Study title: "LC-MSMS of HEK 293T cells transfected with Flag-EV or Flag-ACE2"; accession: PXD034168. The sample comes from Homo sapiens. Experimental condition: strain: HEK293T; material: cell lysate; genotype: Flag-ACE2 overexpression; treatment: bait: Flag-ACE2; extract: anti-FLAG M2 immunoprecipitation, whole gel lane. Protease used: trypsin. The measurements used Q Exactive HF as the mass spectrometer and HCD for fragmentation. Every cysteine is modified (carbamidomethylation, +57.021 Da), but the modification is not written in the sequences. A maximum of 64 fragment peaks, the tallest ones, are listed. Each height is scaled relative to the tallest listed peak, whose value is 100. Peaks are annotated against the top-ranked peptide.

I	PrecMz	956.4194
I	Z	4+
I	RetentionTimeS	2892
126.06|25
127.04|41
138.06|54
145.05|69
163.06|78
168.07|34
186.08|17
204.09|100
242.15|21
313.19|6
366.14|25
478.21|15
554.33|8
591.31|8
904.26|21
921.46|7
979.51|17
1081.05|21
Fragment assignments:
- y4, 478.21
- y5, 591.31
- y9, 921.46
- b2, 242.15
- b5, 554.33
- ox HexNAc fragment, 138.06
- ox HexNAc-2H2O, 168.07
- ox HexNAc-H2O, 186.08
- ox HexNAc, 204.09
- ox HexHexNAc, 366.14
- Y0^2+, 979.51
- Y1^2+, 1081.05
- int(LQA), 313.19
Assignment: LQLQALQQN(HexNAc2Hex9)GSSVLSEDK [90%]
Chemical formula: C152H256N26O86
Mass error: +0.7 ppm
Intensity explained: 59%
Bond coverage: 5 of 17
Source protein: Angiotensin-converting enzyme 2 (ACE2, Q9BYF1)
Location: 95-112
Residues whose order the peaks leave open: L1-Q2, L3-A5, L6-N9, G10-V13, S15-K18